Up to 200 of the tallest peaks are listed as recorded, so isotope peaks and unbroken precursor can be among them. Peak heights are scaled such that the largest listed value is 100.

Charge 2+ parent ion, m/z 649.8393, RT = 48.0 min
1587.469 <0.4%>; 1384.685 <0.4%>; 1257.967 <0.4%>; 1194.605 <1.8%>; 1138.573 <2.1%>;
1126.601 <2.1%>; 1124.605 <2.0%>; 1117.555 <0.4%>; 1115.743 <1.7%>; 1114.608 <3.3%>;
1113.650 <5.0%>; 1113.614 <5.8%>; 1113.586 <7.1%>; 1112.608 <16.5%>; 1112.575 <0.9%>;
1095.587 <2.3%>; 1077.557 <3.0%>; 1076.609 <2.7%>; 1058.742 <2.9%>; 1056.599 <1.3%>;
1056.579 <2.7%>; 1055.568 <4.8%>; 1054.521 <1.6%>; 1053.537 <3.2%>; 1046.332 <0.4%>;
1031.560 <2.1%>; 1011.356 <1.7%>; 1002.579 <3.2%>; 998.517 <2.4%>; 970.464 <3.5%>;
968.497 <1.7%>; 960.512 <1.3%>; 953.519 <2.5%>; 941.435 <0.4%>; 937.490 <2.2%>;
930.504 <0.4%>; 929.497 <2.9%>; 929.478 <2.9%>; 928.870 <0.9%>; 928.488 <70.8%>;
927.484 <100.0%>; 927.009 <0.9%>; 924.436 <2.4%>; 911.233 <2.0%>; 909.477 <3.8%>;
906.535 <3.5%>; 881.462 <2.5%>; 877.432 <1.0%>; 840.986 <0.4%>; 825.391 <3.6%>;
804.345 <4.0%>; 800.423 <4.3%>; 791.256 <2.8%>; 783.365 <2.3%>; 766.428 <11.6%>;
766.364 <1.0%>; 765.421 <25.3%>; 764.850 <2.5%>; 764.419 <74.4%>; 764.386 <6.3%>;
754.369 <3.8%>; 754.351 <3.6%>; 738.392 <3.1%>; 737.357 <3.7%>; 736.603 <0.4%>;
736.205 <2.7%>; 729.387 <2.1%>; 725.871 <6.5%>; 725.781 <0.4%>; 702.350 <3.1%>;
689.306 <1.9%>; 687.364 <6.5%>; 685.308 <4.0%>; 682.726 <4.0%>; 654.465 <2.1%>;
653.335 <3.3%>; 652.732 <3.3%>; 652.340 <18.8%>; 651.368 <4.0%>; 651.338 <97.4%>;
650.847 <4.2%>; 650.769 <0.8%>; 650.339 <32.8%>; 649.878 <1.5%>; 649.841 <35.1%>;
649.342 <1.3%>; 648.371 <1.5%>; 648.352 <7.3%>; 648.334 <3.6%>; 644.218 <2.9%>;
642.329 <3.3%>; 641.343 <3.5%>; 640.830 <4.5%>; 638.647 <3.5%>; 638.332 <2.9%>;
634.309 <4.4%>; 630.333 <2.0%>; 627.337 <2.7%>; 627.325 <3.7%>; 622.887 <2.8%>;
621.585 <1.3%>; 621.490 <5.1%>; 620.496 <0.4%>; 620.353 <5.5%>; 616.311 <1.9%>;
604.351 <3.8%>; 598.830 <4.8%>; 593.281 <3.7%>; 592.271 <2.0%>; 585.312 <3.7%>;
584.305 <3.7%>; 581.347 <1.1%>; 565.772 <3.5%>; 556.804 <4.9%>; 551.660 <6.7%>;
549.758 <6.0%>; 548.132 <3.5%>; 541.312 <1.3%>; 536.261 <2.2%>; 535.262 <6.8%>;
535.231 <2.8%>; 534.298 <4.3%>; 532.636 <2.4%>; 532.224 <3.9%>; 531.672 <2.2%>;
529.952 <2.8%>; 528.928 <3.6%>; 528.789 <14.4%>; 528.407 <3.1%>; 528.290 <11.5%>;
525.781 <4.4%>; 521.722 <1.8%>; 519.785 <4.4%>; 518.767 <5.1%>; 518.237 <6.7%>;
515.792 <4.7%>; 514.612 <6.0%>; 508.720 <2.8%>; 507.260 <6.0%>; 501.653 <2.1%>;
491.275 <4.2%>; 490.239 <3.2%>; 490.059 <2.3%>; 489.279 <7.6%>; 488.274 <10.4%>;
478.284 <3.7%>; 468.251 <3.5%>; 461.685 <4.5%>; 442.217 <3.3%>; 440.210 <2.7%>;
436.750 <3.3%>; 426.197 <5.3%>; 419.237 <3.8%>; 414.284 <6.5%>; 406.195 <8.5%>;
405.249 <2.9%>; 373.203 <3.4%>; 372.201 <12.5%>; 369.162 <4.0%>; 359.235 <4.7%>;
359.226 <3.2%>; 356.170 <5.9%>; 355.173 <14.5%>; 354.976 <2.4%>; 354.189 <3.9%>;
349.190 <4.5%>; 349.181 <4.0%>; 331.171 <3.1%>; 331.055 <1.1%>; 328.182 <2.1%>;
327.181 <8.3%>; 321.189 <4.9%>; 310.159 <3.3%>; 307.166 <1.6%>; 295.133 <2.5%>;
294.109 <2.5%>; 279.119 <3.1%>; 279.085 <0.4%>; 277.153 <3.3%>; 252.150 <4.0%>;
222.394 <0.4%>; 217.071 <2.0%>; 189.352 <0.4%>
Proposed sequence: WGKYLYEIAR - near certain, 99%
Mods: none; Elemental formula: C63H91N15O15; Theoretical neutral mass: 1297.6819 Da; Share of listed intensity explained: 50%; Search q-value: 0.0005; Neutral mass: 1297.664 Da; Peptide ends: one end was not made by the enzyme; Residues the ladder does not order: L5-Y6, A9-R10
Identified fragments: y3 = 359.24, y4 = 488.27, y6 = 764.42, y7 = 927.48, y8 = 1055.57, y8(2+) = 528.29, y9 = 1112.61, y9(2+) = 556.80, b3 = 372.20, b4 = 535.26, b8 = 1053.54, y5-NH3 = 634.31, y7-H2O = 909.48, y8-NH3(2+) = 519.79, y9-NH3 = 1095.59, b3-H2O = 354.19, b3-NH3 = 355.17, b4-NH3 = 518.24, b5-H2O = 630.33, b8-NH3(2+) = 518.77, p-H2O(2+) = 640.83, p-NH3(2+) = 641.34, p(2+) = 649.84, internal YL = 277.15, internal GKY = 349.18, internal LYE = 406.20, internal YLY = 440.21, b3 13C = 373.20, y8(2+) 13C = 528.79, b4 13C = 536.26, p(2+) 13C = 650.34, p(2+) 13C2 = 650.85, y6 13C = 765.42, y6 13C2 = 766.43, y7 13C = 928.49, y7 13C2 = 929.50, y7 13C3 = 930.50, y8 13C = 1056.58, y9 13C = 1113.61, y9 13C2 = 1114.61

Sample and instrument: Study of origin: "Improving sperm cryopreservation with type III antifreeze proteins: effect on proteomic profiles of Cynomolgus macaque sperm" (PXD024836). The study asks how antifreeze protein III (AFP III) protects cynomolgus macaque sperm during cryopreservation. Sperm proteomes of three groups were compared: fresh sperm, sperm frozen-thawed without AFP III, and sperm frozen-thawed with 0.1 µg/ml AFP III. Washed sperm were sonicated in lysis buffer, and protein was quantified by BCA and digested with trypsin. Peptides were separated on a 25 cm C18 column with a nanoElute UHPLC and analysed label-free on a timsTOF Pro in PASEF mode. Experimental condition: organism: Macaca fascicularis; material: sperm. Protein cleavage by trypsin. Acquisition was done on timsTOF Pro.